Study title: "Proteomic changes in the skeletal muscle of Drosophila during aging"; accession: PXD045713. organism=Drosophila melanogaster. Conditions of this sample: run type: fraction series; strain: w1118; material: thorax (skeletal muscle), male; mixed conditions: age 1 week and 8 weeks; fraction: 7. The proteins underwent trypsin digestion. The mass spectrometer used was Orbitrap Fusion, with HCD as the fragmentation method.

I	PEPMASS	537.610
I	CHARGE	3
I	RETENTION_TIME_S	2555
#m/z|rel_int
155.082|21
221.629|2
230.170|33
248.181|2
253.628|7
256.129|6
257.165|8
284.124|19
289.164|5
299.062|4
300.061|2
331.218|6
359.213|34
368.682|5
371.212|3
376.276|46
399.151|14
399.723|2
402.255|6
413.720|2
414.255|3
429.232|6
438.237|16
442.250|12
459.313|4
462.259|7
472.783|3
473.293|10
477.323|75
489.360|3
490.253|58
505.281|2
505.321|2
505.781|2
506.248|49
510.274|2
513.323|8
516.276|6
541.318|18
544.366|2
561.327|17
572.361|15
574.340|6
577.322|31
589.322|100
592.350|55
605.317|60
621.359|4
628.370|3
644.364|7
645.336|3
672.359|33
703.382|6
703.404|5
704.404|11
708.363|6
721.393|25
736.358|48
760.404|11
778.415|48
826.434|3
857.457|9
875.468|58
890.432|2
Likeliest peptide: (tmt)-EM(ox)VMPGEDTK(tmt) - medium, 70%; alternatively (tmt)-EMVM(ox)PGEDTK(tmt) - very low, 25%
Neutral mass: 1609.808 Da
Fragment ions (first sequence): 155.082 -> int PG | 230.170 -> intact tag | 284.124 -> int PGE | 331.218 -> a1 | 359.213 -> b1 | 376.276 -> y1 | 399.151 -> int PGED | 429.232 -> y6-H2O^2+ | 438.237 -> y6^2+ | 442.250 -> b2-CH4SO | 459.313 -> y2-H2O | 477.323 -> y2 | 506.248 -> b2 | 516.276 -> parent-CH4SO^3+ | 541.318 -> b3-CH4SO | 574.340 -> y3-H2O | 577.322 -> a3 | 592.350 -> y3 | 605.317 -> b3 | 672.359 -> b4-CH4SO | 703.382 -> y4-H2O | 708.363 -> a4 | 721.393 -> y4 | 736.358 -> b4 | 760.404 -> y5-H2O | 778.415 -> y5 | 826.434 -> b6-CH4SO | 857.457 -> y6-H2O | 875.468 -> y6 | 890.432 -> b6